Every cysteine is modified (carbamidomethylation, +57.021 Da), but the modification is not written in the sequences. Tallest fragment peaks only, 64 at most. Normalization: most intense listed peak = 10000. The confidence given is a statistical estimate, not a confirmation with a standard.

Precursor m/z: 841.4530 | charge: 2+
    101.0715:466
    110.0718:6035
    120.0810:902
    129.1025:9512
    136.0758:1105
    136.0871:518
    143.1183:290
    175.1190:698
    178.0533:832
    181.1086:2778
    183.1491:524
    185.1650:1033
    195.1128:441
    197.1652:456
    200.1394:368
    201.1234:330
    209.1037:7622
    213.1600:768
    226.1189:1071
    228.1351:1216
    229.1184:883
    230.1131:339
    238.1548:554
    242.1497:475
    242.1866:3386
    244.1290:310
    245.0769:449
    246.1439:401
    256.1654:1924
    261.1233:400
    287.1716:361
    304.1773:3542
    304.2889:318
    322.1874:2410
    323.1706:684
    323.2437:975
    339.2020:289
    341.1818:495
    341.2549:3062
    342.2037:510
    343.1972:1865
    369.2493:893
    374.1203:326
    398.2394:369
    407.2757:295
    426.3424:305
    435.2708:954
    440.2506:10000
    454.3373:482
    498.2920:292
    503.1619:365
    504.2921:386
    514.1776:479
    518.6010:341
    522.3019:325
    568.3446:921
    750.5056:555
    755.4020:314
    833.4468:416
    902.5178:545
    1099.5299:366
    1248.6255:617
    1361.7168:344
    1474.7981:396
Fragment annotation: 101.0715 -> imm(Q); 228.1351 -> y2-H2O; 229.1184 -> y2-NH3; 242.1866 -> b2; 246.1439 -> y2; 287.1716 -> internal SAK; 323.1706 -> internal PPQ; 323.2437 -> b3-H2O; 341.2549 -> b3; 342.2037 -> internal VIE; 343.1972 -> y3; 374.1203 -> internal EDE; 426.3424 -> a4; 440.2506 -> y4; 454.3373 -> b4; 503.1619 -> internal EDEE; 568.3446 -> y5; 1099.5299 -> y10
Potential peptides:
#1 LKVIEDEESAKPPQV, 99%
PTMs: none; Formula: C74H124N18O26; Intensity explained: 33%; Bonds covered: 8 of 14; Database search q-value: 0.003; Cleavage: one end was not made by the enzyme

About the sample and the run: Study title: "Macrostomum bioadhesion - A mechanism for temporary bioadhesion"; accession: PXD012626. The material is from Macrostomum lignano. The sample: strain: DV1. Digested with trypsin. Recorded with HCD fragmentation (instrument: Q Exactive).